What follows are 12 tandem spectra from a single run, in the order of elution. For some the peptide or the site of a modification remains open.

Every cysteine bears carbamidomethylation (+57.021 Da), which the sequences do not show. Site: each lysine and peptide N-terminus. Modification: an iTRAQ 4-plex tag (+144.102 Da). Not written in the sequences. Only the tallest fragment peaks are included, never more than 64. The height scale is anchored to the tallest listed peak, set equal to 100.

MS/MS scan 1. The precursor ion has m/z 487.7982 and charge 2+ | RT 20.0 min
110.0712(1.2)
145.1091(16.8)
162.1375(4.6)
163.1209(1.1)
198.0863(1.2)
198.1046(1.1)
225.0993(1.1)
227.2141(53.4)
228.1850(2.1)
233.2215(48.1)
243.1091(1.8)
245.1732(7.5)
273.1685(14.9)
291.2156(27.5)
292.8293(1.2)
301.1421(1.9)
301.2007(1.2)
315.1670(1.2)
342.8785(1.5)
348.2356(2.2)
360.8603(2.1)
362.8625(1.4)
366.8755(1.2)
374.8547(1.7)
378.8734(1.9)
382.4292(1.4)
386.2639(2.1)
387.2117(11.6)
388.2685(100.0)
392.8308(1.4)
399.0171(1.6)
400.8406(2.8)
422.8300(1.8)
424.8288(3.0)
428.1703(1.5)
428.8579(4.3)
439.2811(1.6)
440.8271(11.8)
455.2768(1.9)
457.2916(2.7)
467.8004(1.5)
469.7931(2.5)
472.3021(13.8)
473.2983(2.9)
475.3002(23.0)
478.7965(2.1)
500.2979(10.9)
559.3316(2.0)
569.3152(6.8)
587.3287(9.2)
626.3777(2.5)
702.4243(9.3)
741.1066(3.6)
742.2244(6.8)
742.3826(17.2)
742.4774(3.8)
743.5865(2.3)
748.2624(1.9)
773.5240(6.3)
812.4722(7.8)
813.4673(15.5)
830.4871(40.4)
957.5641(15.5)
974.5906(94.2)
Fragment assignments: no ion series assigned
Potential peptides: no reliable match
Precursor neutral mass: 973.582 Da

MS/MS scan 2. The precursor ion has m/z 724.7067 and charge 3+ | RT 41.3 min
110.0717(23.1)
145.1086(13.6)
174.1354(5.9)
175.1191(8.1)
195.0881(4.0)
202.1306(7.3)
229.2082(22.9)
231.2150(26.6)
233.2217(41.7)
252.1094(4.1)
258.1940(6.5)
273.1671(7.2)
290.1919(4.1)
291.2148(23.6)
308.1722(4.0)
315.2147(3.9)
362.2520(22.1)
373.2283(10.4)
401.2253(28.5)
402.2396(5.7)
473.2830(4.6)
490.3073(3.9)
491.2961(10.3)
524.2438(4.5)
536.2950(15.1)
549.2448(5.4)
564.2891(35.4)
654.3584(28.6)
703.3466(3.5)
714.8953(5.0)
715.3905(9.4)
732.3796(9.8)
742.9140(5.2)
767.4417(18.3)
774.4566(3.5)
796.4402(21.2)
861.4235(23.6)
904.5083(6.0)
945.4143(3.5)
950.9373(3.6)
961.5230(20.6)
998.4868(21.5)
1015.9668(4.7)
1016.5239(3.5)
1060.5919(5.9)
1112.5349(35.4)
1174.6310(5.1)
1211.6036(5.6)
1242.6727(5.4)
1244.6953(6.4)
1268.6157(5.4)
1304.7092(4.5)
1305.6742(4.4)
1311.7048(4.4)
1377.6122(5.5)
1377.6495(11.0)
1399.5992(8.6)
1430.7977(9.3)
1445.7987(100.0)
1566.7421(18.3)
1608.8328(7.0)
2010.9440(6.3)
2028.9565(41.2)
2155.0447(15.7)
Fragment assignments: no ion series assigned
Potential peptides: unassigned
Precursor neutral mass: 2171.098 Da

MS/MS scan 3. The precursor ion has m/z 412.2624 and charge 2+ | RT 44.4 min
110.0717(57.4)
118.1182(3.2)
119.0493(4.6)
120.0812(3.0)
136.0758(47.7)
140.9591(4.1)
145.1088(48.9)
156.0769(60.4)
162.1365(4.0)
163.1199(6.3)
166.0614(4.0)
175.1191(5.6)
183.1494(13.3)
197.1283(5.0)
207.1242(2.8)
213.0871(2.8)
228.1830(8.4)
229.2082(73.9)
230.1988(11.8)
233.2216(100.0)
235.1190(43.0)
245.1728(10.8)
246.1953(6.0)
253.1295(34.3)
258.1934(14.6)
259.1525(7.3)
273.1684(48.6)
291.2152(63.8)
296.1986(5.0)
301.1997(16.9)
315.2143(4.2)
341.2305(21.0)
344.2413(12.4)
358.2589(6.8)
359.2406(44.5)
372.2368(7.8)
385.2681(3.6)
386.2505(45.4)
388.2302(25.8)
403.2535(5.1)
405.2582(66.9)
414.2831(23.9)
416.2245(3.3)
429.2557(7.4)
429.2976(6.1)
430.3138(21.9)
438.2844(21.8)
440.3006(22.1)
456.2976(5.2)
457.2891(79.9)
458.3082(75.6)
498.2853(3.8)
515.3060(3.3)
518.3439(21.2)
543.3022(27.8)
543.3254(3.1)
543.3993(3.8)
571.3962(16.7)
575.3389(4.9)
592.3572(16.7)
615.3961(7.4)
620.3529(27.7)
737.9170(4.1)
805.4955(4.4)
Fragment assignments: no ion series assigned
Potential peptides: unknown
Precursor neutral mass: 822.510 Da

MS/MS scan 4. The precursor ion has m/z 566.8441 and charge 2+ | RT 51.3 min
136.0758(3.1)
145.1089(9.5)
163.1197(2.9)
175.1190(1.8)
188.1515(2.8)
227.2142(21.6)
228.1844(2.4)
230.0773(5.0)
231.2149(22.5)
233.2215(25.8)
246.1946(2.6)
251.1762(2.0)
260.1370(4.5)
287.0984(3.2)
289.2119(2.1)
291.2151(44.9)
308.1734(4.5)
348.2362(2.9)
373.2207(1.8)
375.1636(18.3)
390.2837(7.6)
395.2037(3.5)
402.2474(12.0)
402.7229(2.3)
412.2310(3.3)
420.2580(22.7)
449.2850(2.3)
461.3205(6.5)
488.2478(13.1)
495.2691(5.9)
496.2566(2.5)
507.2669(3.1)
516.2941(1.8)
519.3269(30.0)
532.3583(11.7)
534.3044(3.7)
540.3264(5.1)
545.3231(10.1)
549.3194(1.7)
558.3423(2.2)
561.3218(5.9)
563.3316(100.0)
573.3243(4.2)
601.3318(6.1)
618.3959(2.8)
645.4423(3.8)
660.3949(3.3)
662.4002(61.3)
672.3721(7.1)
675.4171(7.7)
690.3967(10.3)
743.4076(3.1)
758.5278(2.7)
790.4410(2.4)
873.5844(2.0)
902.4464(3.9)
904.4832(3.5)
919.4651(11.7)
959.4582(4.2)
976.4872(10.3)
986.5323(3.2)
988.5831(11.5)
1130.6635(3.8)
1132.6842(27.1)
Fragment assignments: no ion series assigned
Potential peptides: no confident match
Precursor neutral mass: 1131.674 Da

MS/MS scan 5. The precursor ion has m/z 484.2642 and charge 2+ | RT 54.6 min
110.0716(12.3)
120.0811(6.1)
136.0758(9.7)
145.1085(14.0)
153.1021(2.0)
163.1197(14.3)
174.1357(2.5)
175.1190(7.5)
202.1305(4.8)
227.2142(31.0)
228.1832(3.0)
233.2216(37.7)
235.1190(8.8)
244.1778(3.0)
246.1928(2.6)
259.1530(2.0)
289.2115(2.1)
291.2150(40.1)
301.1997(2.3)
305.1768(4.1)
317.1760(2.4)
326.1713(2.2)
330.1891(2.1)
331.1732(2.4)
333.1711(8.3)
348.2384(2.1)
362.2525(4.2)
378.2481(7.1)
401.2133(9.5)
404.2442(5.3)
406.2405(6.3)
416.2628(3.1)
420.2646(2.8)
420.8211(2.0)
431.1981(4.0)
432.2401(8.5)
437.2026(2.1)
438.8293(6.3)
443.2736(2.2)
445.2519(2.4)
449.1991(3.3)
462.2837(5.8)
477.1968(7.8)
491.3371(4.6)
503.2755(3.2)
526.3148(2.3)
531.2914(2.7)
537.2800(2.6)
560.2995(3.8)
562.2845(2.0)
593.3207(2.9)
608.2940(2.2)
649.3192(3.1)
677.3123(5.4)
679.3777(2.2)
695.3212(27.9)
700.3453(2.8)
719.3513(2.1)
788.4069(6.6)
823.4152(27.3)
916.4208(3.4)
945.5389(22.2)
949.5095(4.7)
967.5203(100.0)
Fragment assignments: no ion series assigned
Potential peptides: no reliable match
Precursor neutral mass: 966.514 Da
Seems to contain ions of: GMVAGLDPHSEYMDK/4 at m/z 485.24, with 291.2150 is y1; 333.1711 is b2; 406.2405 is y2; 432.2401 is b3; 503.2755 is b4; 537.2800 is y3; 560.2995 is b5; 700.3453 is y4; 788.4069 is b7; 916.4208 is y6

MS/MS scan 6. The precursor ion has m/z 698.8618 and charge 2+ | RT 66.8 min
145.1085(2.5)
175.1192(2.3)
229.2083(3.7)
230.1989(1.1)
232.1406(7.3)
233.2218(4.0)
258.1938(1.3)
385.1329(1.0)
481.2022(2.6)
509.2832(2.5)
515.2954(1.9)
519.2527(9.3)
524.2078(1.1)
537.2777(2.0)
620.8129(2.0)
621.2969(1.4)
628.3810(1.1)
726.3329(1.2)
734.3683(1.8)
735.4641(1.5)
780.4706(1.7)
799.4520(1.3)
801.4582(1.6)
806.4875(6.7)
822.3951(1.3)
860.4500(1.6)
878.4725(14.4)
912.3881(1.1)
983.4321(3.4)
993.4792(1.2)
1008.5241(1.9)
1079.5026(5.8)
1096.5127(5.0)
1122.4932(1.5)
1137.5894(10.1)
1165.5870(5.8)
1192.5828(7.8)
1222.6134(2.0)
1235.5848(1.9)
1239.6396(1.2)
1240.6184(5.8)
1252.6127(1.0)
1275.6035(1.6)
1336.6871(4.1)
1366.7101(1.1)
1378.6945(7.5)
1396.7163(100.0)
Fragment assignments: no ion series assigned
Potential peptides: no confident match
Precursor neutral mass: 1395.709 Da

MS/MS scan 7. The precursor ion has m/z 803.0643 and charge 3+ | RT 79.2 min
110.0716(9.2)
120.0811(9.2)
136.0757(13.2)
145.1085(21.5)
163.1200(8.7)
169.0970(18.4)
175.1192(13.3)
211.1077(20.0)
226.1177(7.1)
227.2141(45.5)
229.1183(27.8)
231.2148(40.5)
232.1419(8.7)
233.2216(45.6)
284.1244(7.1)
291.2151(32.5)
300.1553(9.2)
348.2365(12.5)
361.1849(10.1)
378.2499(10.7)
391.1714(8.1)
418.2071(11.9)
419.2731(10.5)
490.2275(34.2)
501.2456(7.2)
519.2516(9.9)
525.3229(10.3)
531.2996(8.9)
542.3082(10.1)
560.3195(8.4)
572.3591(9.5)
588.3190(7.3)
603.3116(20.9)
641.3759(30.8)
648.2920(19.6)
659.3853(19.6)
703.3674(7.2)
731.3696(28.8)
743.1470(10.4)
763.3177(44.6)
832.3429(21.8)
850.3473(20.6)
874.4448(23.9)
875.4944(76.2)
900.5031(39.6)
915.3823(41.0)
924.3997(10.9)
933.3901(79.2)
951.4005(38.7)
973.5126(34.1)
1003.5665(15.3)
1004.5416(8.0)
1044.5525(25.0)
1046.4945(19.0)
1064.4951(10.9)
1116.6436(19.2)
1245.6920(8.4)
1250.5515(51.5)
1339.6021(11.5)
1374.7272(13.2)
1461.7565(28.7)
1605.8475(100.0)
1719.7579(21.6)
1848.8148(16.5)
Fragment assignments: no ion series assigned
Potential peptides: no reliable match
Precursor neutral mass: 2406.171 Da

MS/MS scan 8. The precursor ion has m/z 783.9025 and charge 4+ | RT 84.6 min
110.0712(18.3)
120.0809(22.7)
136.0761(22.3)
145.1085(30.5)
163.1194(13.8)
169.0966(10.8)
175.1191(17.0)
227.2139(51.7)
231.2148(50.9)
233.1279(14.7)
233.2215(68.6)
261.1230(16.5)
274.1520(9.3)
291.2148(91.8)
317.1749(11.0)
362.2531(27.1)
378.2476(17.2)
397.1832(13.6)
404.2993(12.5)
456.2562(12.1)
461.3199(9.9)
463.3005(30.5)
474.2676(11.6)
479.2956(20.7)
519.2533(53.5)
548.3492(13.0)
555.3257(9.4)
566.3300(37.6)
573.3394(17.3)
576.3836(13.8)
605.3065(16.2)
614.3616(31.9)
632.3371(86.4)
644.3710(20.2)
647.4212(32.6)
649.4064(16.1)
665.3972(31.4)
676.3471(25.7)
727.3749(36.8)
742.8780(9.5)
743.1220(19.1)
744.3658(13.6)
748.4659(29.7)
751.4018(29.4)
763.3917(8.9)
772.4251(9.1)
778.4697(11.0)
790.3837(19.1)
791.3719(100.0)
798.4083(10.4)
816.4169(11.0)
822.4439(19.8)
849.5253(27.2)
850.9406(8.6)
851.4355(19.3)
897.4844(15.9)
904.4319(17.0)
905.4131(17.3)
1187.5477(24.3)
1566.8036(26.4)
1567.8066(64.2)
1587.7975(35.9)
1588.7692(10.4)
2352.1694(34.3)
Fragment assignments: no ion series assigned
Potential peptides: unassigned
Precursor neutral mass: 3131.581 Da

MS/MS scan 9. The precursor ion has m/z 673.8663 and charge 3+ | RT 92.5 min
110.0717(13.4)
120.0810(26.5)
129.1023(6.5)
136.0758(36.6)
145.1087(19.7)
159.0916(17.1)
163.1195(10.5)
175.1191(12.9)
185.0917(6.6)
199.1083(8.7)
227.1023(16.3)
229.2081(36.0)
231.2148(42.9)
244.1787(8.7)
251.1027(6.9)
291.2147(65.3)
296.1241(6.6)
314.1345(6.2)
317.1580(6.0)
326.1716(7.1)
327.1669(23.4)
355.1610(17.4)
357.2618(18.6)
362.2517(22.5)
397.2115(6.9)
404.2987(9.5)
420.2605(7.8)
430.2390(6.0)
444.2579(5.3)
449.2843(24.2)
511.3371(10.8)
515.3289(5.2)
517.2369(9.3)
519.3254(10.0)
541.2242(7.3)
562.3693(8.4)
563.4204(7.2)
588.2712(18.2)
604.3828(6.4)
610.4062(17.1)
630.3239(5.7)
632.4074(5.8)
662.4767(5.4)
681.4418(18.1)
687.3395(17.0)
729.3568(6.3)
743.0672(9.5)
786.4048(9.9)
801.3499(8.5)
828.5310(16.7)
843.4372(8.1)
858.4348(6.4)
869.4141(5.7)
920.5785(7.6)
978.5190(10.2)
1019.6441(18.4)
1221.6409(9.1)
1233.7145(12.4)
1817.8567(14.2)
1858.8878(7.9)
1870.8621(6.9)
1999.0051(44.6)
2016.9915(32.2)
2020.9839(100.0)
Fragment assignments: no ion series assigned
Potential peptides: not identified
Precursor neutral mass: 2018.577 Da
Seems to contain ions of: VIPGVAYTSPEVAWVGETELSAK/4 at m/z 673.61, with 291.2147 is y1; 357.2618 is b2; 362.2517 is y2; 449.2843 is y3; 511.3371 is b4; 562.3693 is y4; 610.4062 is b5; 681.4418 is b6; 978.5190 is y8

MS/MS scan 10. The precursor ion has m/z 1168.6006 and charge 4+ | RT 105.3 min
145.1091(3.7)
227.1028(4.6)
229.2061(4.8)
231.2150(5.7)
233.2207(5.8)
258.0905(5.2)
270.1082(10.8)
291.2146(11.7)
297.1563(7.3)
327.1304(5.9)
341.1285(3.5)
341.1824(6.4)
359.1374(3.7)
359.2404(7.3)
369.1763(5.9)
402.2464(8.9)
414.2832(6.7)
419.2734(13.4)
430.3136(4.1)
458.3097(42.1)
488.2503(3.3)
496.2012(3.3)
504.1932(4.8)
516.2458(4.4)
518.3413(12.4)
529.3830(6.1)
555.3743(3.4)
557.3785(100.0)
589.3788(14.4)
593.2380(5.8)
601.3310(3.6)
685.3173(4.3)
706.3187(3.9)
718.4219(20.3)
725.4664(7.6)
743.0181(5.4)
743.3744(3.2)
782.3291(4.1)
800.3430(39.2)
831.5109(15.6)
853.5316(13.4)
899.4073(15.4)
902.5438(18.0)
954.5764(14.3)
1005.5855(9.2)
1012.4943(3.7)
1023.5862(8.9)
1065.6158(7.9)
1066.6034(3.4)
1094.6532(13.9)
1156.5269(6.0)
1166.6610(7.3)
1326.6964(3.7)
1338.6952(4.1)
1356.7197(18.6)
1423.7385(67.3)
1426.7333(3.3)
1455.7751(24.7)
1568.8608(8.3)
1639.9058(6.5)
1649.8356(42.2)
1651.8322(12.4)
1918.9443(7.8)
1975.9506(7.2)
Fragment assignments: no ion series assigned
Potential peptides: not identified
Precursor neutral mass: 4670.373 Da

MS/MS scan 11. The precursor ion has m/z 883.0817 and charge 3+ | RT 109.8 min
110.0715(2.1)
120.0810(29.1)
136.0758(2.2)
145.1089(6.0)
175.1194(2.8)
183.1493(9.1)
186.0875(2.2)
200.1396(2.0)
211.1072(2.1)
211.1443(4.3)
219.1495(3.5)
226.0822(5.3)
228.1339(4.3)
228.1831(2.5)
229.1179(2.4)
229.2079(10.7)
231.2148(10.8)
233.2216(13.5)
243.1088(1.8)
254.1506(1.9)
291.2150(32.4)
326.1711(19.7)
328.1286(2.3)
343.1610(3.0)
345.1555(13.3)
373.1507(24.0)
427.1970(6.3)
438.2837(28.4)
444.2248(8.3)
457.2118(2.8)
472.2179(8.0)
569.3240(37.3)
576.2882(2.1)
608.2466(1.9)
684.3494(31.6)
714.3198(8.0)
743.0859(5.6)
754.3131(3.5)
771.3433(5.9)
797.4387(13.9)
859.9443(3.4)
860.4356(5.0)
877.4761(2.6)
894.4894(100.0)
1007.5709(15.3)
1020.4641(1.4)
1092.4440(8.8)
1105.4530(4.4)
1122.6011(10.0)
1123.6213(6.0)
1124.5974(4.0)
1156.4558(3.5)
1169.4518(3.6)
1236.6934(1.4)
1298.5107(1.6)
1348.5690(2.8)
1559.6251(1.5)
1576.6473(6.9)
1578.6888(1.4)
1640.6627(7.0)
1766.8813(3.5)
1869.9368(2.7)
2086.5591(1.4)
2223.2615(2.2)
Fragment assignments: no ion series assigned
Potential peptides: no peptide assigned
Precursor neutral mass: 2646.223 Da

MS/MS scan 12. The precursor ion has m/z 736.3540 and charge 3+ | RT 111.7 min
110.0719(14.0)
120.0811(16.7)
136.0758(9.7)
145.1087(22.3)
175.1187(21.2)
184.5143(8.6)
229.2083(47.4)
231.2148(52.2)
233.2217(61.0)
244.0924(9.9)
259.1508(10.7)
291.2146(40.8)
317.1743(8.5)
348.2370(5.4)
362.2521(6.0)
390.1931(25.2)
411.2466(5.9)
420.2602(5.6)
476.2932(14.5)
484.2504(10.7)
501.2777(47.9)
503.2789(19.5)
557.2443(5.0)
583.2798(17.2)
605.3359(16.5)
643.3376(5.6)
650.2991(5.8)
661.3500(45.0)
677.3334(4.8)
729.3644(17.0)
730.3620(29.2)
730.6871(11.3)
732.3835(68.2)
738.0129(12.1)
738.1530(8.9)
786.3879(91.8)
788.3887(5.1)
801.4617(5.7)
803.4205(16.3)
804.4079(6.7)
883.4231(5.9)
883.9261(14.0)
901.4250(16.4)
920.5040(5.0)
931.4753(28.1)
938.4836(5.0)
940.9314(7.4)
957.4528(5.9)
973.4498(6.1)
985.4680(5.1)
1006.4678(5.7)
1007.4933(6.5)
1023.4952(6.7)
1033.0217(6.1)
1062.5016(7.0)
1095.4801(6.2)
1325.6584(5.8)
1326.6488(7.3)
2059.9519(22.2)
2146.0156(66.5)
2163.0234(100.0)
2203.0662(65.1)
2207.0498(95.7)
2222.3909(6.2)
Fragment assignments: no ion series assigned
Potential peptides: no confident match
Precursor neutral mass: 2206.040 Da

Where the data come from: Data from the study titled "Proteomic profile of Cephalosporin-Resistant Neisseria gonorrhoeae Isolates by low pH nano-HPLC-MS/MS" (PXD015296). Sampled organism(s): Neisseria gonorrhoeae. Enzymatic digestion was performed using trypsin. Spectra from Q Exactive.